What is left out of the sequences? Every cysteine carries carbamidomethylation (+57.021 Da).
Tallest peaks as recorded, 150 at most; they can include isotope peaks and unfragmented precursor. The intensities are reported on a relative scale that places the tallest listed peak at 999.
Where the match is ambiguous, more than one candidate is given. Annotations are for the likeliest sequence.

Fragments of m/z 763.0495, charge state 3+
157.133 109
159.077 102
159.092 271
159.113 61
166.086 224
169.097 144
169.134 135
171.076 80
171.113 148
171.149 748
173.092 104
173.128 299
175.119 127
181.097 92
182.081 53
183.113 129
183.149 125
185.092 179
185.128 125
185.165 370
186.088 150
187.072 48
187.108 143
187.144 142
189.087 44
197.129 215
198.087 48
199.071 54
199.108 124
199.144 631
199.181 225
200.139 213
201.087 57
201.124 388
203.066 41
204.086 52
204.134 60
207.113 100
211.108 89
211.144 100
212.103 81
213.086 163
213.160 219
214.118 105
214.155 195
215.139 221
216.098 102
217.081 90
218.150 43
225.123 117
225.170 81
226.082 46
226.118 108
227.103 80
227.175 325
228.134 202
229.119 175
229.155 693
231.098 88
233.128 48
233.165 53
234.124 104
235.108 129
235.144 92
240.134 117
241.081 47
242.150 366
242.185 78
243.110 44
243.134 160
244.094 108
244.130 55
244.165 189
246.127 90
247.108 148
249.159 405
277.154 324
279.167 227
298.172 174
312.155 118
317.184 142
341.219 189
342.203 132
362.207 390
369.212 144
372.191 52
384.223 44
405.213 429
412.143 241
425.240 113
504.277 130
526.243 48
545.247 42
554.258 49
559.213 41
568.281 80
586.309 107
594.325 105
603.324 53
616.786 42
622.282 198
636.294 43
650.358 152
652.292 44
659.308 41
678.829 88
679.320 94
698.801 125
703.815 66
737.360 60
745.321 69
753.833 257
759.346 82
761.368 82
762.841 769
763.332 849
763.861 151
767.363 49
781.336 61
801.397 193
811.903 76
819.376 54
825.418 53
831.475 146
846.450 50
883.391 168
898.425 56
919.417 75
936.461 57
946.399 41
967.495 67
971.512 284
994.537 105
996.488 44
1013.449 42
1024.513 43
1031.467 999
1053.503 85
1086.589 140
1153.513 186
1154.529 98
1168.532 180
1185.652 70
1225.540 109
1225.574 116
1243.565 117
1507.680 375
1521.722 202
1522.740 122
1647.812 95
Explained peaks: 166.09 y1+, 171.15 a2+, 199.14 b2+, 279.17 y2+, 362.21 b3+, 761.37 y13++, 919.42 y7+, 1153.51 y9+, 1521.72 y13+
Sequence: VVYLQYPSLAPHHQCSQLF, probability 0.65
Observed mass: 2286.127 Da

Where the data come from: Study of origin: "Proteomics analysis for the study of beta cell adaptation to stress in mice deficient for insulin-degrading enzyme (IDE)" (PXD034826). Organism of origin: Mus musculus. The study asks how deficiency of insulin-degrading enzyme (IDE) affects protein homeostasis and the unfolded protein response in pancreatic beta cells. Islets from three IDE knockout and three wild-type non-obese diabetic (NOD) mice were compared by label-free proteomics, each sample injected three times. The sample: strain: NOD; material: pancreatic islets. Protease: trypsin. The instrument was timsTOF. Fragment peaks have been charge-reduced to 1+ wherever their charge could be determined.